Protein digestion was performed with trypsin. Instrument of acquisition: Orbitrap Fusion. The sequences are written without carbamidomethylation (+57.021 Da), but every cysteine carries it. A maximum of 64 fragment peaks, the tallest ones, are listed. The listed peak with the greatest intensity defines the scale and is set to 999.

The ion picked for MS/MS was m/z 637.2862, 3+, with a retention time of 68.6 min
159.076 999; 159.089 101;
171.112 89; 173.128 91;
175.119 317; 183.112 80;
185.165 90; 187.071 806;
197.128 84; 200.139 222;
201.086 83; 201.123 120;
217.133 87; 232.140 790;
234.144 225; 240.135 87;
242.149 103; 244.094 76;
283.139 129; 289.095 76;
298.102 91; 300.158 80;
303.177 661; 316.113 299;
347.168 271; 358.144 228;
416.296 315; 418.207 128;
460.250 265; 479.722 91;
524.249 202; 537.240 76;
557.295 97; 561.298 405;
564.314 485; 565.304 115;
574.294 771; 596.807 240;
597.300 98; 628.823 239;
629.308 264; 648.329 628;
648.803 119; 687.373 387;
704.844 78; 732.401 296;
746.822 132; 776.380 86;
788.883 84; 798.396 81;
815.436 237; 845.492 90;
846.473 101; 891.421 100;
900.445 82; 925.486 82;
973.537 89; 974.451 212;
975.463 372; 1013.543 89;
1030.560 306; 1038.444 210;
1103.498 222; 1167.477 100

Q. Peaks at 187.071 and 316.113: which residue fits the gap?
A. It works out to 129.042, which fits glutamate (E) (residue mass 129.043).

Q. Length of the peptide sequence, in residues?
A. It contains 17 residues.

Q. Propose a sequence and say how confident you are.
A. DAEDAIKEM[Oxidation]DQSTLDGR
Match probability: 0.99

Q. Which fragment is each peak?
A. a2+ (159.08), b2+ (187.07), y2+ (232.14), y6+ (648.33), y5+ (561.30), y1+ (175.12), b3+ (316.11), y3+ (347.17), y4+ (460.25), y10-CH4SO+ (1103.50), y9-CH4SO+ (974.45), y9+ (1038.44), y8+ (891.42), b3-H2O+ (298.10), y12++ (704.84)

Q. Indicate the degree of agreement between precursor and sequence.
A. The calculated m/z is 637.2863, so the error is -0.2 ppm.